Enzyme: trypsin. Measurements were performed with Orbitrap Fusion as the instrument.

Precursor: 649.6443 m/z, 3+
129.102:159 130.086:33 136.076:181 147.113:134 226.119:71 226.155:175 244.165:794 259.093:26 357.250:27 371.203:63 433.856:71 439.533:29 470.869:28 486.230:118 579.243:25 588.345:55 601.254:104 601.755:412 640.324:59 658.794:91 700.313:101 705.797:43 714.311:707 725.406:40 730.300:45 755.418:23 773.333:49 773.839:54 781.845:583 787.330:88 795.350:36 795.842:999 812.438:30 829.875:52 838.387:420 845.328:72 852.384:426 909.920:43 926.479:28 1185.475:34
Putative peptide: RVDDDEDRSNPQYIPK
ID confidence: secure, 99%
Other possibilities: none in contention
Formula: C81H127N25O31
Calculated mass: 1945.9130 Da
Precursor error: -1.0 ppm
Explained intensity: 72%
Precursor neutral mass: 1945.911 Da
Order taken from the database: R1-D3, R8-N10, P11-Q12
Fragment assignments:
129.102 159 y1-H2O
130.086 33 y1-NH3
136.076 181 immonium Y
147.113 134 y1
226.119 71 int(PQ)
226.155 175 y2-H2O
244.165 794 y2
259.093 26 none
357.250 27 y3
371.203 63 b3
433.856 71 none
439.533 29 none
470.869 28 none
486.230 118 b4
579.243 25 none
588.345 55 none
601.254 104 b5
601.755 412 b10++
640.324 59 none
658.794 91 none
700.313 101 none
705.797 43 b12-NH3++
714.311 707 b12++
725.406 40 none
730.300 45 b6
755.418 23 none
773.333 49 none
773.839 54 none
781.845 583 none
787.330 88 b13-NH3++
795.350 36 none
795.842 999 b13++
812.438 30 none
829.875 52 none
838.387 420 none
845.328 72 b7
852.384 426 b14++
909.920 43 none
926.479 28 none
1185.475 34 b10-NH3